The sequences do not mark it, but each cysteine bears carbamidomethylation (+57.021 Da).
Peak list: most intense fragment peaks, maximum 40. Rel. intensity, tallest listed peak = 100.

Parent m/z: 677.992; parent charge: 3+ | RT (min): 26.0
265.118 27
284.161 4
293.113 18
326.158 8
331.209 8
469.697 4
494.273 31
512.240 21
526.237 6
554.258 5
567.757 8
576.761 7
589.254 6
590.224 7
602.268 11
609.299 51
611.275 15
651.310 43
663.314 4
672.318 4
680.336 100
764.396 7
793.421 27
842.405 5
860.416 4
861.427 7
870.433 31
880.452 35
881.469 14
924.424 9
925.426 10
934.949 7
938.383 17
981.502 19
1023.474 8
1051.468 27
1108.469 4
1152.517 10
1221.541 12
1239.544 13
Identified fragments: y_3 +VGR = 331.21, y_4 +Y = 494.27, y_5 +D = 609.30, y_6 +A = 680.34, y_7 +L = 793.42, y_8 +S = 880.45, y_9 +T = 981.50, y_16++ = 870.43, y_17++ +E = 934.95, b_2 +YE = 293.11, b_8 = 938.38, b_8++ = 469.70, b_9 +L = 1051.47, b_9++ = 526.24, b_10 +T = 1152.52, b_10++ = 576.76, b_11 +S = 1239.54, y_6-NH3 = 663.31, y_16-H2O++ = 861.43, b_10-H2O++ = 567.76, b_11-H2O = 1221.54, b_11-H2O++ = 611.28, a_2 = 265.12, a_9 = 1023.47, precursor-NH3+++ = 672.32
Call: YESSREEGLTSLADYVGR (very strong)
Modified residues: none | Elemental formula: C86H134N24O33 | Bond coverage: 10 of 17 | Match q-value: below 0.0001 | Source protein: Chaperone protein HtpG (htpG, Q1CZI7) | Order not shown by the fragments: S3-G8, V16-R18
Probable co-eluting peptide: SCENVTWTQCLPYTDR (3+, m/z 677.30): y_4 = 554.26, b_5 = 590.22, y_5 = 651.31, y_6 = 764.40, y_7 = 924.42

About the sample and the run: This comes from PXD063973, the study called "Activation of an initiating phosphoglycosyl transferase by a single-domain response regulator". Species of origin: Myxococcus xanthus DK 1622. The sample: strain: DK1622 background; material: cells. Digest: trypsin. Fragmentation by HCD; spectra measured on Orbitrap Exploris 480.